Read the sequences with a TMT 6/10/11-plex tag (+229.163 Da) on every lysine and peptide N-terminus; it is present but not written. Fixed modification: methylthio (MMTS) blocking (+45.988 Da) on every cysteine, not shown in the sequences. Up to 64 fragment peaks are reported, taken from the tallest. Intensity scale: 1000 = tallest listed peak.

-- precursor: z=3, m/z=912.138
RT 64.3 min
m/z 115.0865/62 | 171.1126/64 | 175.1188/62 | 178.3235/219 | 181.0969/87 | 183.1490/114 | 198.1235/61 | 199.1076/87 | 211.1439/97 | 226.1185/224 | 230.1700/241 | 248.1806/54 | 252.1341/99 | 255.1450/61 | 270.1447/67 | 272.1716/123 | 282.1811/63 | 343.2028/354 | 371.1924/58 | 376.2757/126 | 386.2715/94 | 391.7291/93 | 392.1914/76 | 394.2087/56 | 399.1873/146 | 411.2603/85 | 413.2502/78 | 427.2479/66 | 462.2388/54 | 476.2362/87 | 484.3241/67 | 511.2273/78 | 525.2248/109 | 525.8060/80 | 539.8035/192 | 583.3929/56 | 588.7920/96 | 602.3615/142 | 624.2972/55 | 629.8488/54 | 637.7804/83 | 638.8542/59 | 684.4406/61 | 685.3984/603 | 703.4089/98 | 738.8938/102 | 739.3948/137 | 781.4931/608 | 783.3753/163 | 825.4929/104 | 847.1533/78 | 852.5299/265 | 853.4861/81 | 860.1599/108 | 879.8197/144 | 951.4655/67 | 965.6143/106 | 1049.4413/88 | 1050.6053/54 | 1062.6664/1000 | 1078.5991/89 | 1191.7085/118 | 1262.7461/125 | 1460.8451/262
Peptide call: RFS[Phospho]T[Phospho]PAPQPTAEPLAPTVLVPR
Estimated probability: 99%
Mods: phosphorylation on S3 and phosphorylation on T4 | Molecular formula: C115[13C]4H195N30[15N]O38P2 | Calculated mass: 2733.3859 Da | Intensity explained: 63% | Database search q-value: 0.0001 | Taxon: Mus musculus | Measured neutral mass: 2733.392 Da
Ion assignments:
171.1126  int PT-28
175.1188  y1
181.0969  int PT-18
183.1490  int PL-28
198.1235  int PQ-28
199.1076  int PT
211.1439  int PL
226.1185  int PQ
230.1700  cleaved tag
252.1341  int PTA-18
255.1450  y2-17
270.1447  int PTA
272.1716  y2
282.1811  int PLA
386.2715  b1
392.1914  b4-98(2+)
394.2087  int PAPQ
399.1873  int PTAE
411.2603  int PTVL
476.2362  b6-98(2+)
484.3241  y4
525.2248  b6(2+)
583.3929  y5
588.7920  b8-98(2+)
602.3615  b3-98
624.2972  int PQPTAE
637.7804  b8(2+)
684.4406  y6
781.4931  y7
783.3753  b4-98
852.5299  y8
951.4655  b6-98
965.6143  y9
1049.4413  b6
1062.6664  y10
1191.7085  y11
1262.7461  y12
1460.8451  y14

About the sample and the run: This sample is of Mus musculus origin. Conditions of this sample: strain: C57BL/6J; material: quadriceps muscle; extract: TiO2 phosphopeptide enrichment (acetyl-lysine flow-through); sex: male; mixed groups: young, aged, aged + Corylin, pooled reference. Peptides were produced with trypsin as the protease. Instrument = Orbitrap Fusion Lumos.